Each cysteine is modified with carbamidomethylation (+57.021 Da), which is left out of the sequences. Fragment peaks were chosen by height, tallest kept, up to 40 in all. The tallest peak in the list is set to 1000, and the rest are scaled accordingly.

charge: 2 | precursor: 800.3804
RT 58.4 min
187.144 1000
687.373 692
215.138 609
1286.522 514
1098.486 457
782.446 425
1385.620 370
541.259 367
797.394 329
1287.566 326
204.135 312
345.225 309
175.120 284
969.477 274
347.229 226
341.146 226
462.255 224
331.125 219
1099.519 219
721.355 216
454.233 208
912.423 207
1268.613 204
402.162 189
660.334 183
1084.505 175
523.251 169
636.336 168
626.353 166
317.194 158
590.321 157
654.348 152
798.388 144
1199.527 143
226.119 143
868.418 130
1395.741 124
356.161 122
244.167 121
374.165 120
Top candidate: TIVSDDTFTTSDAAR
Match confidence: 99%
Mass error: +2.4 ppm | Share of listed intensity explained: 31% | Cleavages seen: 8 of 14 | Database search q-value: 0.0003 | Species: Cupriavidus metallidurans | Precursor neutral mass: 1598.746 Da
Identified fragments:
| m/z | ion |
|---|---|
| 175.12 | y1 |
| 187.14 | a2 |
| 215.14 | b2 |
| 317.19 | y3 |
| 721.36 | y7 |
| 868.42 | y8 |
| 969.48 | y9 |
| 1084.51 | y10 |
| 1199.53 | y11 |
| 1385.62 | y13 |

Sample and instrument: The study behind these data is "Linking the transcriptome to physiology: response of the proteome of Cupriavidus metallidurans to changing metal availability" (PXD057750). Taxon: Cupriavidus metallidurans CH34. Sample details: medium: Tris-buffered mineral salt medium with sodium gluconate. Peptides were produced with trypsin as the protease. These are HCD spectra acquired on Orbitrap Exploris 480.